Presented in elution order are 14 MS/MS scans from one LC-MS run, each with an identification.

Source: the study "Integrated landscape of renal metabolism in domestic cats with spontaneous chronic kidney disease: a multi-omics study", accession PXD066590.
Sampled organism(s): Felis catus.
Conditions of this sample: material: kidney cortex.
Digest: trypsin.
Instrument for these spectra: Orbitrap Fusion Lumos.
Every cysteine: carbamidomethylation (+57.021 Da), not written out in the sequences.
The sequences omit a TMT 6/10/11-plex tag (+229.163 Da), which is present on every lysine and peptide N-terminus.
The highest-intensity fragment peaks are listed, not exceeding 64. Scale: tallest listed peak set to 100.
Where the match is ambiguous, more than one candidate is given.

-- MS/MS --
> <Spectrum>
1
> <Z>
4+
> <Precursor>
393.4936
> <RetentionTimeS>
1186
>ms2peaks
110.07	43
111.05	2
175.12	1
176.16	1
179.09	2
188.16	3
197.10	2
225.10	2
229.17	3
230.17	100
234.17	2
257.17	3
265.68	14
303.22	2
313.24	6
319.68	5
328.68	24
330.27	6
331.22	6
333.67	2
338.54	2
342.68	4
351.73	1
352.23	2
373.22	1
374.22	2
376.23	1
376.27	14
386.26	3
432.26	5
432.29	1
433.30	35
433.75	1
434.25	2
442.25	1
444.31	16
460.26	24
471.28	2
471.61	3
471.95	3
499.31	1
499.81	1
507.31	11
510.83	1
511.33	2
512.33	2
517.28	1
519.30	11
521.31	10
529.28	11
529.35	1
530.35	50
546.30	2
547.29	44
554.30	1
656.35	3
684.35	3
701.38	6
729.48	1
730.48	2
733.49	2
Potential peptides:
- TESHKPGK: confident, 99%
Modified residues: only the fixed ones; Chemical formula: C61[13C]12H122N15[15N]3O19; Mass error: +0.4 ppm; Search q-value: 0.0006; Taxon: Felis catus
Peak identities:
- 376.27: y1
- 433.30: y2
- 530.35: y3
- 265.68: y3++
- 444.31: y4++
- 331.22: b1
- 460.26: b2
- 547.29: b3
- 684.35: b4
- 342.68: b4++
- 521.31: b5++
- 442.25: b2-H2O
- 529.28: b3-H2O
- 333.67: b4-H2O++
- 303.22: a1
- 432.26: a2
- 519.30: a3
- 656.35: a4
- 197.10: int SH-CO
- 225.10: int SH
- 110.07: immonium H
- 230.17: cleaved tag

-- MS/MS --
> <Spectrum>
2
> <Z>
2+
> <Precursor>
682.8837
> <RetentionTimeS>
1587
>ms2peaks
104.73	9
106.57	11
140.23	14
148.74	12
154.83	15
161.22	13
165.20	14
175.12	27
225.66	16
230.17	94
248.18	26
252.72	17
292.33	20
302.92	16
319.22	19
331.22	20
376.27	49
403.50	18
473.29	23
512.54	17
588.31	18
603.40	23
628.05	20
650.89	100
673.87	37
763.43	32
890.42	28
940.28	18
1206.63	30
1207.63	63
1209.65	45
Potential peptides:
- TAAECGAVK: confident, 99%
Modified residues: only the fixed ones; Chemical formula: C52[13C]8H103N13[15N]2O18S; Mass error: -0.5 ppm; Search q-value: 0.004; Taxon: Felis catus
Peak identities:
- 376.27: y1
- 603.40: y4
- 763.43: y5
- 331.22: b1
- 473.29: b3
- 890.42: b7
- 673.87: parent-H2O++
- 230.17: cleaved tag

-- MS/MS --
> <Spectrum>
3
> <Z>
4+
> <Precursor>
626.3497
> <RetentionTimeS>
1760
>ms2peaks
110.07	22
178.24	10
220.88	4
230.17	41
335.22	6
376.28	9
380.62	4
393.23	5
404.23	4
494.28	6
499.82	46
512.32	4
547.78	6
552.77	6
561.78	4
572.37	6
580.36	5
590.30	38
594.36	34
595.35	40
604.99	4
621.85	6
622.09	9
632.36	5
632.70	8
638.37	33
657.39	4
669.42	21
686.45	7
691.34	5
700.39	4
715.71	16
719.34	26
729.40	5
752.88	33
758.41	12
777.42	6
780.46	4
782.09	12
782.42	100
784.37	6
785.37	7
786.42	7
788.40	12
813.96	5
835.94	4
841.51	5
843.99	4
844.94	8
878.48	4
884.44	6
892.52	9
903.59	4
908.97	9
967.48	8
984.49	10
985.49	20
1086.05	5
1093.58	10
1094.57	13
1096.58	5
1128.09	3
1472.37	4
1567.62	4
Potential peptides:
- SSADEPSEKDALQPGRK: confident, 99%
Modified residues: only the fixed ones; Chemical formula: C98[13C]12H183N26[15N]3O36; Mass error: +0.1 ppm; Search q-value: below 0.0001; Taxon: Felis catus
Peak identities:
- 376.28: y1
- 686.45: y4
- 499.82: y7++
- 843.99: y11++
- 892.52: y12++
- 595.35: y12+++
- 638.37: y13+++
- 700.39: y15+++
- 729.40: y16+++
- 404.23: b2
- 590.30: b4
- 719.34: b5
- 752.88: b10++
- 788.40: b11++
- 844.94: b12++
- 908.97: b13++
- 572.37: y3-NH3
- 669.42: y4-NH3
- 335.22: y4-NH3++
- 835.94: b12-H2O++
- 691.34: a5
- 621.85: parent-H2O++++
- 622.09: parent-NH3++++
- 786.42: int PSEKD
- 230.17: cleaved tag

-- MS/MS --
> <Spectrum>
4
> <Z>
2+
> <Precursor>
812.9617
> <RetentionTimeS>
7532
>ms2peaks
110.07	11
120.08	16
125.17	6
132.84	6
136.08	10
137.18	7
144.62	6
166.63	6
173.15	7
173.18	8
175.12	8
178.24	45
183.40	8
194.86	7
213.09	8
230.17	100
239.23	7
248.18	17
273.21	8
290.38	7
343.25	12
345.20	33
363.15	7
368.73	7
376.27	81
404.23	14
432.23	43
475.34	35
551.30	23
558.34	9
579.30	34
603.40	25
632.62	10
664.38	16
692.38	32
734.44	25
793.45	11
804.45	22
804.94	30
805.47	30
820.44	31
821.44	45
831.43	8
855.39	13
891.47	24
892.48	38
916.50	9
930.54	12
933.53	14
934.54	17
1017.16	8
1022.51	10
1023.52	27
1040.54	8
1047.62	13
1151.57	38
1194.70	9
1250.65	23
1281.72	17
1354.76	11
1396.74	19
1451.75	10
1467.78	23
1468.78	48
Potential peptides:
- DSFLQAMQVK: confident, 99%
Modified residues: only the fixed ones; Chemical formula: C67[13C]8H123N15[15N]2O20S; Mass error: +1.7 ppm; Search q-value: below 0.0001; Taxon: Felis catus
Peak identities:
- 376.27: y1
- 475.34: y2
- 603.40: y3
- 734.44: y4
- 805.47: y5
- 933.53: y6
- 345.20: b1
- 432.23: b2
- 579.30: b3
- 692.38: b4
- 820.44: b5
- 891.47: b6
- 1022.51: b7
- 916.50: y6-NH3
- 404.23: a2
- 551.30: a3
- 664.38: a4
- 120.08: immonium F
- 230.17: cleaved tag

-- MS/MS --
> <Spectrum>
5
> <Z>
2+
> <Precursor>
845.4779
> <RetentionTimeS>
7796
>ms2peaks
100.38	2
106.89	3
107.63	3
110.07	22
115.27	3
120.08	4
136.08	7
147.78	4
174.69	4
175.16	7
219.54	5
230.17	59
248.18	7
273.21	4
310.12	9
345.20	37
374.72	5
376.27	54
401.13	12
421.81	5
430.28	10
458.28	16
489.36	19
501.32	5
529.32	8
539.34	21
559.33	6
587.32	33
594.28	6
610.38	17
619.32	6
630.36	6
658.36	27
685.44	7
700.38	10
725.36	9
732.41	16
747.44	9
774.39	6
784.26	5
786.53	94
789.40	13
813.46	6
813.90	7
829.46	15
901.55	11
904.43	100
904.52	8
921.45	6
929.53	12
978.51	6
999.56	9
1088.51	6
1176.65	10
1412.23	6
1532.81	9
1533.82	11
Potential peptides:
- DIEAMDPSILK: confident, 99%
Modified residues: only the fixed ones; Chemical formula: C69[13C]8H130N14[15N]2O23S; Mass error: -0.7 ppm; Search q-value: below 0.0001; Taxon: Felis catus
Peak identities:
- 376.27: y1
- 489.36: y2
- 786.53: y5
- 901.55: y6
- 345.20: b1
- 458.28: b2
- 587.32: b3
- 658.36: b4
- 789.40: b5
- 904.43: b6
- 1088.51: b8
- 430.28: a2
- 559.33: a3
- 630.36: a4
- 230.17: cleaved tag

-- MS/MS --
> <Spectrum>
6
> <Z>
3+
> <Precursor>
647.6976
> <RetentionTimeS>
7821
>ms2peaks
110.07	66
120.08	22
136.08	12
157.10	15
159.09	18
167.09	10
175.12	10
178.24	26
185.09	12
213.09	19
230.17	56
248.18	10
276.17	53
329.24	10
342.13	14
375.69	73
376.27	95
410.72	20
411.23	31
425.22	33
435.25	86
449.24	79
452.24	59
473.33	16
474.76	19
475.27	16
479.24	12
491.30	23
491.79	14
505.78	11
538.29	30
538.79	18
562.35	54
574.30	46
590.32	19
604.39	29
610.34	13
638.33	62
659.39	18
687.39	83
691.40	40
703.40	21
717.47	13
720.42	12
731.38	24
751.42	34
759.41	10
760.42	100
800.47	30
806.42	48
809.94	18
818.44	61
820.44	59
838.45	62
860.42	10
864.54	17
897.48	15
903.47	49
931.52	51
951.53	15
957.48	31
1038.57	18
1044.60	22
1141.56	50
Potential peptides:
- VTCIGHIIGAVVTDTR: confident, 99%
Modified residues: only the fixed ones; Chemical formula: C81[13C]4H146N23[15N]O25S; Mass error: -0.3 ppm; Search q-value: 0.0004; Taxon: Felis catus
Peak identities:
- 175.12: y1
- 276.17: y2
- 818.44: y8
- 931.52: y9
- 1044.60: y10
- 329.24: b1
- 590.32: b3
- 703.40: b4
- 760.42: b5
- 897.48: b6
- 449.24: b6++
- 505.78: b7++
- 110.07: immonium H
- 230.17: cleaved tag

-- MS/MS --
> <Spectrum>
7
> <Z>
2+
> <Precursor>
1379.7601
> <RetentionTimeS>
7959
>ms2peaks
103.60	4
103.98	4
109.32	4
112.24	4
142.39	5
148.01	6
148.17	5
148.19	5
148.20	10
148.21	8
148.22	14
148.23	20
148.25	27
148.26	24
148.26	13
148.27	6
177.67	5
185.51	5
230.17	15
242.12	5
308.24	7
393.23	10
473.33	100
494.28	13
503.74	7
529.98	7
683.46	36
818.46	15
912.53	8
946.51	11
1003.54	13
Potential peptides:
- YTPVQQGPVGINVTYGGDPIPK: probable, 90%
Modified residues: only the fixed ones; Chemical formula: C121[13C]8H202N28[15N]2O36; Mass error: -1.8 ppm; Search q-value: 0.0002; Taxon: Felis catus
Peak identities:
- 473.33: y2
- 683.46: y4
- 912.53: y7
- 393.23: b1
- 494.28: b2
- 818.46: b5
- 946.51: b6
- 1003.54: b7
- 230.17: cleaved tag

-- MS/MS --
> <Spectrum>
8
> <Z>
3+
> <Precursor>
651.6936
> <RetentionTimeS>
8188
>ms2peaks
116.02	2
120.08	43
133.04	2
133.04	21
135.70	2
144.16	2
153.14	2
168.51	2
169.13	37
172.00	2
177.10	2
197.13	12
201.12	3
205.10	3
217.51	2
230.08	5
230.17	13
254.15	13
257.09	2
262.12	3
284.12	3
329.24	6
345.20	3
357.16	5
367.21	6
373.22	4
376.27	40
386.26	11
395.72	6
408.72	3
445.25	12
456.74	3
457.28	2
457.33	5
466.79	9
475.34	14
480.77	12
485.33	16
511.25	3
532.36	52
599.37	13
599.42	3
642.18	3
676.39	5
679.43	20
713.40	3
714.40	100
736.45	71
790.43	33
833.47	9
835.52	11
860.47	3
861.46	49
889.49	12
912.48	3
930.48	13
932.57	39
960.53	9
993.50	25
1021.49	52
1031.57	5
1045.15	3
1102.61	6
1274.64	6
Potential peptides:
- VGVNDFCPVGFGVK: confident, 99%
Modified residues: only the fixed ones; Chemical formula: C84[13C]8H143N19[15N]2O23S; Mass error: -0.3 ppm; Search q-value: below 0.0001; Taxon: Felis catus
Peak identities:
- 376.27: y1
- 475.34: y2
- 532.36: y3
- 679.43: y4
- 736.45: y5
- 835.52: y6
- 932.57: y7
- 466.79: y7++
- 329.24: b1
- 386.26: b2
- 485.33: b3
- 599.37: b4
- 714.40: b5
- 861.46: b6
- 1021.49: b7
- 1274.64: b10
- 457.33: a3
- 833.47: a6
- 993.50: a7
- 169.13: int PV-CO
- 177.10: int GF-CO
- 197.13: int PV
- 205.10: int GF
- 230.08: int ND
- 254.15: int PVG
- 262.12: int GFG
- 357.16: int CPV
- 120.08: immonium F
- 133.04: immonium C(cam)
- 230.17: cleaved tag

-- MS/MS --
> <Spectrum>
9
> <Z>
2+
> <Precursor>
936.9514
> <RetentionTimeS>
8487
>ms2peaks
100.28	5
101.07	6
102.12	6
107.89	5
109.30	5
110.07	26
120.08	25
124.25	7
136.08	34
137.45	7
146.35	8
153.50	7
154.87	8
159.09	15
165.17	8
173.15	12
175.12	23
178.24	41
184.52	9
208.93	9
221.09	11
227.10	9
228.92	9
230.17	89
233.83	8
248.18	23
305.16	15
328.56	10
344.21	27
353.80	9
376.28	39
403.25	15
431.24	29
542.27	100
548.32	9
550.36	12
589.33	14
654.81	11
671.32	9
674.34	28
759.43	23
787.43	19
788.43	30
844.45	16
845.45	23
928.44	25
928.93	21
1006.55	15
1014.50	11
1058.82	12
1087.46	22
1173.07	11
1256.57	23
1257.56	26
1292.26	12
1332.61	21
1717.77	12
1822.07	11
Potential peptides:
- NSWGIGWGEDGYFR: confident, 98%
Modified residues: only the fixed ones; Chemical formula: C84[13C]4H118N21[15N]O24; Mass error: +4.7 ppm; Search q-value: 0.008; Taxon: Felis catus
Peak identities:
- 175.12: y1
- 542.27: y4
- 1256.57: y11
- 344.21: b1
- 431.24: b2
- 674.34: b4
- 787.43: b5
- 844.45: b6
- 305.16: y2-NH3
- 403.25: a2
- 589.33: a3
- 759.43: a5
- 120.08: immonium F
- 136.08: immonium Y
- 159.09: immonium W
- 230.17: cleaved tag
- 1257.56: y11 isotope

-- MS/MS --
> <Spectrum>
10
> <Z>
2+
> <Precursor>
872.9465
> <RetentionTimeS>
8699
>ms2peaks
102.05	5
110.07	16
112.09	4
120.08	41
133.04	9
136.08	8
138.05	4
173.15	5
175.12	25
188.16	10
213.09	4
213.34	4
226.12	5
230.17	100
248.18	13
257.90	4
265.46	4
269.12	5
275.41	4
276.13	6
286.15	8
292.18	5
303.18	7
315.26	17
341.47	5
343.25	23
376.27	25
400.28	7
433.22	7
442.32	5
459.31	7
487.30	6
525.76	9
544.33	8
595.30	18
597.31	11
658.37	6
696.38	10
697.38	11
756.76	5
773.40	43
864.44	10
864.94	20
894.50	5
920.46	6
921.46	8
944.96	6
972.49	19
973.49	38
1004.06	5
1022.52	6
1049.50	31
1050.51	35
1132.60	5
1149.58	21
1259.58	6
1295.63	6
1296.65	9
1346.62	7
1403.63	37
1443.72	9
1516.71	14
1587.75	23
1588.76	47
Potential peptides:
- LGSGNDFEVFFQR: confident, 99%
Modified residues: only the fixed ones; Chemical formula: C77[13C]4H118N19[15N]O23; Mass error: +0.1 ppm; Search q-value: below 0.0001; Taxon: Felis catus
Peak identities:
- 175.12: y1
- 303.18: y2
- 597.31: y4
- 696.38: y5
- 972.49: y7
- 343.25: b1
- 400.28: b2
- 487.30: b3
- 544.33: b4
- 658.37: b5
- 773.40: b6
- 920.46: b7
- 1049.50: b8
- 1295.63: b10
- 286.15: y2-NH3
- 433.22: y3-NH3
- 315.26: a1
- 459.31: a3
- 864.44: parent-NH3++
- 102.05: immonium E
- 112.09: immonium R-NH3
- 120.08: immonium F
- 230.17: cleaved tag
- 864.94: parent-NH3++ isotope
- 1050.51: b8 isotope

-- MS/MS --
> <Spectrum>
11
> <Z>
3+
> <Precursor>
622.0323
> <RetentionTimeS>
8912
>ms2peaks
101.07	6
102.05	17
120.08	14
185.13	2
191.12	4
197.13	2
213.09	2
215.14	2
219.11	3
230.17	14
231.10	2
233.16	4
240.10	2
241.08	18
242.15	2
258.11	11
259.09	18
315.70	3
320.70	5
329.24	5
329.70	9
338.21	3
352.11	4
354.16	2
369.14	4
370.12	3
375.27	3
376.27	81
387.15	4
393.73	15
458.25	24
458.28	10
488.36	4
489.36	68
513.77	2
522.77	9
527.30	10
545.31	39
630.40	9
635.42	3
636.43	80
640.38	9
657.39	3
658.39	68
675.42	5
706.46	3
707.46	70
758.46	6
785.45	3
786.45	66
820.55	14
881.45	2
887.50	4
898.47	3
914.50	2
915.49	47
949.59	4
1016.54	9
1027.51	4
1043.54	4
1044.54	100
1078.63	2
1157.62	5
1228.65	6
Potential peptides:
- VESLQEEIAFLK: confident, 99%
Modified residues: only the fixed ones; Chemical formula: C80[13C]8H144N16[15N]2O25; Mass error: -0.5 ppm; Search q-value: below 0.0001; Taxon: Felis catus
Peak identities:
- 376.27: y1
- 489.36: y2
- 636.43: y3
- 707.46: y4
- 820.55: y5
- 949.59: y6
- 1078.63: y7
- 329.24: b1
- 458.28: b2
- 545.31: b3
- 658.39: b4
- 786.45: b5
- 915.49: b6
- 1044.54: b7
- 1157.62: b8
- 1228.65: b9
- 527.30: b3-H2O
- 640.38: b4-H2O
- 898.47: b6-NH3
- 1027.51: b7-NH3
- 630.40: a4
- 758.46: a5
- 887.50: a6
- 1016.54: a7
- 185.13: int IA
- 191.12: int AF-CO
- 219.11: int AF
- 231.10: int EE-CO
- 240.10: int QE-H2O
- 241.08: int EE-H2O
- 242.15: int LQ
- 258.11: int QE
- 259.09: int EE
- 369.14: int QEE-H2O
- 387.15: int QEE
- 101.07: immonium Q
- 102.05: immonium E
- 120.08: immonium F
- 230.17: cleaved tag

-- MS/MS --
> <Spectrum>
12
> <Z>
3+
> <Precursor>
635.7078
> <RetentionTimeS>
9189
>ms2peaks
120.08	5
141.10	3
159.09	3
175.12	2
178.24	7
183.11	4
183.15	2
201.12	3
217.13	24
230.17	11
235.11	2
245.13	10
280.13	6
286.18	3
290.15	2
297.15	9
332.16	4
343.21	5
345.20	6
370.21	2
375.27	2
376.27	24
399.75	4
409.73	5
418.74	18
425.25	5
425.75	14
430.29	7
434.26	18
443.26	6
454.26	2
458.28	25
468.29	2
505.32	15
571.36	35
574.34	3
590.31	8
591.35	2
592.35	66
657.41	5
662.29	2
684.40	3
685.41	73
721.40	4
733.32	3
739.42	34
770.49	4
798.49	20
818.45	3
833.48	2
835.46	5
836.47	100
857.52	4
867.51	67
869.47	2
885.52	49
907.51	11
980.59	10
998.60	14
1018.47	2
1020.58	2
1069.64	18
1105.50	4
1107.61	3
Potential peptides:
- DLLNLSLAPFSEK: confident, 99%
Modified residues: only the fixed ones; Chemical formula: C82[13C]8H147N17[15N]2O25; Mass error: -0.5 ppm; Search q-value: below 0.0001; Taxon: Felis catus
Peak identities:
- 376.27: y1
- 505.32: y2
- 592.35: y3
- 739.42: y4
- 370.21: y4++
- 836.47: y5
- 418.74: y5++
- 907.51: y6
- 454.26: y6++
- 1020.58: y7
- 1107.61: y8
- 345.20: b1
- 458.28: b2
- 571.36: b3
- 685.41: b4
- 798.49: b5
- 885.52: b6
- 998.60: b7
- 1069.64: b8
- 574.34: y3-H2O
- 721.40: y4-H2O
- 818.45: y5-H2O
- 409.73: y5-H2O++
- 867.51: b6-H2O
- 980.59: b7-H2O
- 430.29: a2
- 657.41: a4
- 770.49: a5
- 857.52: a6
- 183.11: int LS-H2O
- 201.12: int LS
- 217.13: int PF-CO
- 235.11: int FS
- 245.13: int PF
- 332.16: int PFS
- 120.08: immonium F
- 230.17: cleaved tag

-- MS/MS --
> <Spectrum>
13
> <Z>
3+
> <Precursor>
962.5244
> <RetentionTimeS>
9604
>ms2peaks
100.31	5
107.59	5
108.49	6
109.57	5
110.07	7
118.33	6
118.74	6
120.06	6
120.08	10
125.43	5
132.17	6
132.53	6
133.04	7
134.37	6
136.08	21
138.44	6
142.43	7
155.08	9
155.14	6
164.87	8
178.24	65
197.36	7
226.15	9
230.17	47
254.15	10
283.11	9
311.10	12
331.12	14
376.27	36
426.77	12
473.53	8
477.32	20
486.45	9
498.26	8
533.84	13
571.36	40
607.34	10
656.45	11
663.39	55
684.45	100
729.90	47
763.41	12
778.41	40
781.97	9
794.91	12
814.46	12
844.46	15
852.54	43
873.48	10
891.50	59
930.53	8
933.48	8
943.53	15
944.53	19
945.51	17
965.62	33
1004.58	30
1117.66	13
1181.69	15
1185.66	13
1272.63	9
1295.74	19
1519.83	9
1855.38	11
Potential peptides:
- VELLPALTDNYM(ox)YLIIDGETK: confident, 99%
Modified residues: oxidation on M12; Chemical formula: C126[13C]8H215N25[15N]2O40S; Mass error: -1.2 ppm; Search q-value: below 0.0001; Taxon: Felis catus
Peak identities:
- 376.27: y1
- 477.32: y2
- 663.39: y4
- 778.41: y5
- 891.50: y6
- 1004.58: y7
- 1117.66: y8
- 571.36: b3
- 684.45: b4
- 852.54: b6
- 965.62: b7
- 1181.69: b9
- 1295.74: b10
- 873.48: y6-H2O
- 656.45: a4
- 283.11: int YM(ox)-CO
- 311.10: int YM(ox)
- 331.12: int TDN
- 498.26: int PALTD
- 136.08: immonium Y
- 230.17: cleaved tag

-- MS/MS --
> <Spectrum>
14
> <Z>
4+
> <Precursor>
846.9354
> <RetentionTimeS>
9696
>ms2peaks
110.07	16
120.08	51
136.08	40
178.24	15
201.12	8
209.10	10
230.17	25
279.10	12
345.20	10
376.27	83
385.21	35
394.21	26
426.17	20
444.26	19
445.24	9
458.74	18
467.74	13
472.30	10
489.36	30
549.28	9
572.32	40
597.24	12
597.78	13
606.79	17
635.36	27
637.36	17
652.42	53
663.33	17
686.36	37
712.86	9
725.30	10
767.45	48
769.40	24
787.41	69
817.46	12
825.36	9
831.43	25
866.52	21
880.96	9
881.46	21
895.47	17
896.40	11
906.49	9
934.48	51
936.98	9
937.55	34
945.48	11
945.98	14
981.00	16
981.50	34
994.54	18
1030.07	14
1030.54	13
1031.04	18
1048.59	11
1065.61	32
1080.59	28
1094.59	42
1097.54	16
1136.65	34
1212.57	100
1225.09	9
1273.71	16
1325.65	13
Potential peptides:
- DVQNTFYDIVAEVGAMEHAQAVDYIK: confident, 99%
Modified residues: only the fixed ones; Chemical formula: C146[13C]8H236N34[15N]2O47S; Mass error: +0.3 ppm; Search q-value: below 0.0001; Taxon: Felis catus
Peak identities:
- 376.27: y1
- 489.36: y2
- 652.42: y3
- 767.45: y4
- 866.52: y5
- 937.55: y6
- 1065.61: y7
- 1136.65: y8
- 1273.71: y9
- 637.36: y9++
- 831.43: y13++
- 880.96: y14++
- 945.48: y15++
- 981.00: y16++
- 1030.54: y17++
- 345.20: b1
- 444.26: b2
- 572.32: b3
- 686.36: b4
- 787.41: b5
- 934.48: b6
- 1097.54: b7
- 1212.57: b8
- 1325.65: b9
- 1048.59: y7-NH3
- 936.98: y15-NH3++
- 769.40: b5-H2O
- 906.49: a6
- 209.10: int HA
- 279.10: int YD
- 426.17: int FYD
- 110.07: immonium H
- 120.08: immonium F
- 136.08: immonium Y
- 230.17: cleaved tag
- 945.98: y15++ isotope
- 981.50: y16++ isotope
- 1031.04: y17++ isotope